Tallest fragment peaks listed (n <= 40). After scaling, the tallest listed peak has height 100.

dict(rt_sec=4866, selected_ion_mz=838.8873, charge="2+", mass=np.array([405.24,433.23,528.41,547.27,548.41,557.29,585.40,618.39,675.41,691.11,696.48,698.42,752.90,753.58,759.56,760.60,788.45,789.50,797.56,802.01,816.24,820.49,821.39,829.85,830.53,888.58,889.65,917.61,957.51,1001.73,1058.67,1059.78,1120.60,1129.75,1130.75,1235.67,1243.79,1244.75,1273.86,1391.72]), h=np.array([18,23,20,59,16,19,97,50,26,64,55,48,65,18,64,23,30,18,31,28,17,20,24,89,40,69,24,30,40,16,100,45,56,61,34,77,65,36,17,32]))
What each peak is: 528.41 [y4+], 557.29 [b5+], 585.40 [y5+], 618.39 [y10++], 696.48 [y12++], 698.42 [y6+], 752.90 [y13++], 797.56 [y7+], 829.85 [precursor-H2O++], 957.51 [y8+], 1120.60 [y9+], 1235.67 [y10+], 1391.72 [y12+]
Best hit: [Carbamidomethyl]-DLGVDYC[Carbamidomethyl]VIGHSER
Conf.: 0.80
Alternative assignments: D[Carbamidomethyl]LGVDYC[Carbamidomethyl]VIGHSER (0.10)
Organism: Bacillus subtilis | Precursor neutral mass: 1675.760 Da

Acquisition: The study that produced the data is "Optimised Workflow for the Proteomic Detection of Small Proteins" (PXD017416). The sample is from Bacillus subtilis subsp. subtilis str. 168. Experimental condition: strain: 168 trp+; material: cells; extract: trypsin digest; method: LTQ Orbitrap Elite, CID. Digestion: trypsin. Fragmentation = CID. Low-resolution MS/MS; allow 0.5 m/z on fragment masses.